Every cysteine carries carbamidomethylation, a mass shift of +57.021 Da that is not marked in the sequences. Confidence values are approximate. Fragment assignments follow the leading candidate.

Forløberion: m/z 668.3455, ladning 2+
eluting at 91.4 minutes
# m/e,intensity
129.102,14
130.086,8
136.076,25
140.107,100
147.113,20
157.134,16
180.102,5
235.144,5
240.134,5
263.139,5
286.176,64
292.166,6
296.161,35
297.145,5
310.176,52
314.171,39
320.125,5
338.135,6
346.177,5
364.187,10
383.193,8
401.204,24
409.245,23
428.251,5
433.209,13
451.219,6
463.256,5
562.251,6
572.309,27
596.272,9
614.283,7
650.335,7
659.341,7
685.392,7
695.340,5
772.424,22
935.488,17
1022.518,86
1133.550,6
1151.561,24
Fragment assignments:
y1-H2O	129.10
y1-NH3	130.09
immonium Y	136.08
y1	147.11
a1	157.13
internal YV-CO	235.14
internal YV	263.14
a2	286.18
y2-H2O	292.17
b2-H2O	296.16
b2-NH3	297.15
y2	310.18
b2	314.17
internal SYS-H2O	320.13
internal SYS	338.14
internal YSI-H2O	346.18
internal YSI	364.19
b3-H2O	383.19
b3	401.20
y3	409.25
internal SYSI	451.22
internal SIYV	463.26
y4	572.31
p-H2O^2	659.34
y5	685.39
y6	772.42
y7	935.49
y8	1022.52
y9-H2O	1133.55
y9	1151.56
First choice: K[+56.0262]ESYSIYVYK
Match confidence: 85%
Next best: anything else, probability 15%
Calculated monoisotopic mass: 1334.6758 Da; Precursor error: +0.5 ppm; Bonds covered: 9 of 9; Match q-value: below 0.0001

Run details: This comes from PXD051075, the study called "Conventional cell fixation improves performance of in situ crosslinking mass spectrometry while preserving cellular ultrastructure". Organisms in this study: Escherichia coli and Homo sapiens. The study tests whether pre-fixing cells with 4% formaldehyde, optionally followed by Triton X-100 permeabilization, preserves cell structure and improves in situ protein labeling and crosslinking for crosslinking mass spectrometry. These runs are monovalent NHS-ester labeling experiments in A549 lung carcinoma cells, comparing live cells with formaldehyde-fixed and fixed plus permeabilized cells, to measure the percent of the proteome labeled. Protease: trypsin. The instrument was Orbitrap Eclipse, and the fragmentation method was HCD.